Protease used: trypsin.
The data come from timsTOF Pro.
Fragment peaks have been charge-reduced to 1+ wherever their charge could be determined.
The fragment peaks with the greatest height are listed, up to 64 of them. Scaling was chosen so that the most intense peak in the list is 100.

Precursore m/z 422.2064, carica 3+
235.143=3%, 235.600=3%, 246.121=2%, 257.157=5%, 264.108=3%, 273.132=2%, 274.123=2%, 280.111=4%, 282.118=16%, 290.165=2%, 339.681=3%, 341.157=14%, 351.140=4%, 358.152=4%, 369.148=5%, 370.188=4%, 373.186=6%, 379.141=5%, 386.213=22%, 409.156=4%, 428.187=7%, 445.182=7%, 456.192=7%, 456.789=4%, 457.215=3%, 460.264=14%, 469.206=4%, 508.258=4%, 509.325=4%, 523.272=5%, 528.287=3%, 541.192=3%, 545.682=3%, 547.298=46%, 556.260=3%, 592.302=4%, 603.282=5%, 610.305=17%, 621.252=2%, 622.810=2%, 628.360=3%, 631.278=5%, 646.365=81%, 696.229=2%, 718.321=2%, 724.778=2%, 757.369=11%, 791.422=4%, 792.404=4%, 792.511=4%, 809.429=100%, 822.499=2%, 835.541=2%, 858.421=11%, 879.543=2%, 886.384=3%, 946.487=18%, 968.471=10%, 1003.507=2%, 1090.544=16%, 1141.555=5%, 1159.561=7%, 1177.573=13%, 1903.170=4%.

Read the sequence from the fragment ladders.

Precursor m/z = 422.2064, charge = 3+, neutral mass = 1263.597 Da.

Beginning at water plus a proton (19.018), read the y ions from the C-terminus:
y? 460.264: +441.246 = a stretch of undetermined residues
y? 547.298: +87.034 = S
y? 646.365: +99.067 = V
y? 809.429: +163.064 = Y
y? 946.487: +137.058 = H
y? 1003.507: +57.020 = G
y? 1090.544: +87.037 = S
y? 1177.573: +87.029 = S
From the last y ion to the whole peptide (MH+): 87.03 = S

Result: SSSGHYVS[gap 441.246], incomplete where a mass is shown.

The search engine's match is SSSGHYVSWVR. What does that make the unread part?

WVR weighs 441.249, for the gap of 441.246.
Whole peptide: calculated 1263.600 Da, measured 1263.597.

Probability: 0.99
Fragment ions:
257.157 → y2-NH3
264.108 → internal-SGH-H2O
282.118 → internal-SGH
358.152 → internal-GHY
369.148 → internal-SSGH
373.186 → internal-VSW
445.182 → internal-SGHY
457.215 → internal-GHYV
460.264 → y3
547.298 → y4
628.360 → y5-H2O
646.365 → y5
718.321 → b7
791.422 → y6-H2O
792.404 → y6-NH3
809.429 → y6
946.487 → y7
1003.507 → y8
1090.544 → y9
1159.561 → y10-H2O
1177.573 → y10